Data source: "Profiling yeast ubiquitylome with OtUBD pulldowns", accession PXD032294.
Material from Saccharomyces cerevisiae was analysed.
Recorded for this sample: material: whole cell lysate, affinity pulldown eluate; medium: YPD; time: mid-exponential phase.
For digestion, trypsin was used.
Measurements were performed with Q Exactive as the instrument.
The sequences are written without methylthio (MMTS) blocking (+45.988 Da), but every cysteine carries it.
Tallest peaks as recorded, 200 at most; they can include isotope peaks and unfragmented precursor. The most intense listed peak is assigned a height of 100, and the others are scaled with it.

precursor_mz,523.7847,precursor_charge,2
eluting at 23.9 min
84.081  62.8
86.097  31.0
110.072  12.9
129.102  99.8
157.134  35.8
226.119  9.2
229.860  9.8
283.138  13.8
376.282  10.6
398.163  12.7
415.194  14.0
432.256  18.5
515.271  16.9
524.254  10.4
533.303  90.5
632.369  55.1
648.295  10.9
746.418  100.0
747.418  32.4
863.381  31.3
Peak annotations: 432.256 y4; 533.303 y5; 632.369 y6; 746.418 y7; 415.194 b4; 283.138 b3-H2O; 398.163 b4-NH3; 515.271 prec-NH3^2; 84.081 immonium K-NH3; 747.418 y7 isotope
Likeliest peptide: GDKNVTGTVR
Reliability: fairly high, 90%
Modifications: none | Molecular formula: C42H75N15O16 | Calculated monoisotopic mass: 1045.5516 Da | Precursor error: +3.1 ppm | From protein: Cytochrome c oxidase assembly factor 1 (COA1, P40452) | Location: 151-160 | Precursor neutral mass: 1045.555 Da | Residues whose order the peaks leave open: G1-K3, G7-R10